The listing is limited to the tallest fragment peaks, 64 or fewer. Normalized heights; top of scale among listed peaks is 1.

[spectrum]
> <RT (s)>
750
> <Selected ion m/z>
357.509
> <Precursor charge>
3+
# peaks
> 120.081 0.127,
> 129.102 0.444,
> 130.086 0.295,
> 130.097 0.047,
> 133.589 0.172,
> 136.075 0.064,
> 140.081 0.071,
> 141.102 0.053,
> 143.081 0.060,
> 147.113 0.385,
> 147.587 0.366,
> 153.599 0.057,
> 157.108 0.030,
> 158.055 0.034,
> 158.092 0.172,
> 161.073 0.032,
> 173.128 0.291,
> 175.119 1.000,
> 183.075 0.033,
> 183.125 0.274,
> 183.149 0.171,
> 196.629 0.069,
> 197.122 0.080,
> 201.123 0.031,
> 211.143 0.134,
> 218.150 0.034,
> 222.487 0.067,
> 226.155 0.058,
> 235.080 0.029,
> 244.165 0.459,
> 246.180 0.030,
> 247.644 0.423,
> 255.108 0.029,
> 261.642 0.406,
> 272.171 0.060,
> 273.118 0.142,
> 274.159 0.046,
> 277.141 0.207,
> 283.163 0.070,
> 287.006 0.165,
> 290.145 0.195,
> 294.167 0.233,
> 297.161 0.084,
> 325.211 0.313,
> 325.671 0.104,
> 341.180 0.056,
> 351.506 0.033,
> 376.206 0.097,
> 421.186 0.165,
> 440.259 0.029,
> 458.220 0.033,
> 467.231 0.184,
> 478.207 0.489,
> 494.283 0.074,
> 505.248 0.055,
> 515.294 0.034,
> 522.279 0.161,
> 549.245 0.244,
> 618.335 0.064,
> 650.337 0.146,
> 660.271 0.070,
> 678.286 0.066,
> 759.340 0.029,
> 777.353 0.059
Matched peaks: y1 +R (175.12), y2 +D (290.15), y3 +M (421.19), y4 +G (478.21), y5 +A (549.25), y6 +E (678.29), y7 +V (777.35), y8++ +R (467.23), b2 +HR (294.17), b2++ (147.59), b3++ +V (197.12), b4 +E (522.28), b4++ (261.64), b5++ +A (297.16), b6 +G (650.34), b6++ (325.67), y1-H2O (157.11), y1-NH3 (158.09), y2-NH3 (273.12), y6-H2O (660.27), y7-H2O (759.34), b2-NH3 (277.14), b3-NH3 (376.21), b4-NH3 (505.25), a4 (494.28), precursor-H2O+++ (351.51)
ID: HRVEAGMDR
Est. probability: 0.99
Modifications: none
Molecular formula: C42H71N17O14S
Theoretical neutral mass: 1069.5087 Da
Bond coverage: 8 of 8
Protein match: Afadin (Afdn, Q9QZQ1)
Protein positions: 1290-1298

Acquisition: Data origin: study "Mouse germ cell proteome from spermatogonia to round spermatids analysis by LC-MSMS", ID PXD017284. Origin (species): Mus musculus. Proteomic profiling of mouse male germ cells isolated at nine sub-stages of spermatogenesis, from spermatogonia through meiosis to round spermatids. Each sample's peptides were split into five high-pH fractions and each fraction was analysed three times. Conditions of this sample: material: male germ cells; time: round spermatids; fraction: fraction 1. The peptides come from proteins digested with trypsin. Tandem mass spectra were obtained on Q Exactive HF by means of HCD fragmentation.